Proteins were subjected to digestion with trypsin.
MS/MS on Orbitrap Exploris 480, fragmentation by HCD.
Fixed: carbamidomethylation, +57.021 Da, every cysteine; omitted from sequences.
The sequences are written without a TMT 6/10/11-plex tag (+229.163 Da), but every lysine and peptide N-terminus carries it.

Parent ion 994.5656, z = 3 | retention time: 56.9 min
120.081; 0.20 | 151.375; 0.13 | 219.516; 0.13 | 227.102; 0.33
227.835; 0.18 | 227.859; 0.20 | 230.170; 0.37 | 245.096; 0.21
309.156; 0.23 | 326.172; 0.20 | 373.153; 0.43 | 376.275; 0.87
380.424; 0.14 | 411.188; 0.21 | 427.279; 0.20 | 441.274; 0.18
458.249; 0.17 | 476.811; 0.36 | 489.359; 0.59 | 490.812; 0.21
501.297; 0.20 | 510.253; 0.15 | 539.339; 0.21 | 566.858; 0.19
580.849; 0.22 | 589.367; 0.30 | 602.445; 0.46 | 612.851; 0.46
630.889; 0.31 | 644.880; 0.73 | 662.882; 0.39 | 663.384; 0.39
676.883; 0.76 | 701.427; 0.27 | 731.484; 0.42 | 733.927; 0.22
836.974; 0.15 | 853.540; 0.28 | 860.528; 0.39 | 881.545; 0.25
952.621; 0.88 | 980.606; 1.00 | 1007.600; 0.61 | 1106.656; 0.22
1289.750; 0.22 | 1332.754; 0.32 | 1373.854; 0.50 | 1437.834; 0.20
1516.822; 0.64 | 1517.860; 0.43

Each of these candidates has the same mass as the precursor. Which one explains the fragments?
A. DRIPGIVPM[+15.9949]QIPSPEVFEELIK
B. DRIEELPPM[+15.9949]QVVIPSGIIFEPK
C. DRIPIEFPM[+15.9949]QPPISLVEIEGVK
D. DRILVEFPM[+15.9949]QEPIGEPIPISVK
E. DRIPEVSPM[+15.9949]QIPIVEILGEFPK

Which one? A, DRIPGIVPM[+15.9949]QIPSPEVFEELIK. A count of matched b and y ions gives 17 for A, 2 for B, 2 for C, 2 for D and 2 for E.

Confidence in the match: 99%
Fragment ions: 120.081 imm(F); 227.102 int PE; 230.170 cleaved tag; 245.096 int PM[+15.9949]; 326.172 int PEV; 373.153 int PM[+15.9949]Q; 376.275 y(1); 411.188 int PSPE; 441.274 b(6)²⁺; 489.359 y(2); 490.812 b(7)²⁺; 501.297 b(2); 510.253 int PSPEV; 539.339 b(8)²⁺; 602.445 y(3); 612.851 b(9)²⁺; 676.883 b(10)²⁺; 731.484 y(4); 853.540 a(6); 860.528 y(5); 881.545 b(6); 980.606 b(7); 1007.600 y(6); 1106.656 y(7); 1332.754 y(9); 1516.822 y(11)